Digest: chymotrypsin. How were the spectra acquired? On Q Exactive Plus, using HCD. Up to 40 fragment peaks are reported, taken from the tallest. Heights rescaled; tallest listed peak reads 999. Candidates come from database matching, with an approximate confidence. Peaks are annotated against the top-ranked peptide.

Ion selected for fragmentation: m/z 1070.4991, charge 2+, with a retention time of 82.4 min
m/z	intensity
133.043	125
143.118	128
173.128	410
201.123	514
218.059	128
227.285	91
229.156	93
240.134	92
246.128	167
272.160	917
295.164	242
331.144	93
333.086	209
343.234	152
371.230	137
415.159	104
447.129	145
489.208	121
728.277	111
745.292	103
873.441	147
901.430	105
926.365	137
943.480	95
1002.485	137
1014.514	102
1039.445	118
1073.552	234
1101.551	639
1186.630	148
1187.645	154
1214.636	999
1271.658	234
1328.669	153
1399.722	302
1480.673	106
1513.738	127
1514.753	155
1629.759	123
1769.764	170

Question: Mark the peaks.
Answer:
295.164: y2 +LY
926.365: y9
1039.445: y10 +L
1480.673: y14
1769.764: y17 +SSD
201.123: b2 +SI
272.160: b3 +A
371.230: b4 +V
873.441: b9
1002.485: b10 +E
1101.551: b11 +V
1214.636: b12 +L
1271.658: b13 +G
1328.669: b14 +G
1399.722: b15 +A
173.128: a2
343.234: a4
1073.552: a11
218.059: int. GC(cam)
331.144: int. GC(cam)L
333.086: int. DGC(cam)
447.129: int. NDGC(cam)
133.043: immonium C(cam)

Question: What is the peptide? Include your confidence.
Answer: SIAVSSDGREVLGGANDGC(cam)LY
Conf.: 0.99

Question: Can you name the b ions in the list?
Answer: b2, b3, b4, b9, b10, b11, b12, b13, b14 and b15.

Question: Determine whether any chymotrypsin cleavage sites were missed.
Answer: 2: after L12 and L20.

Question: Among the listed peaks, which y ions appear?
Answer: y2, y9, y10, y14 and y17.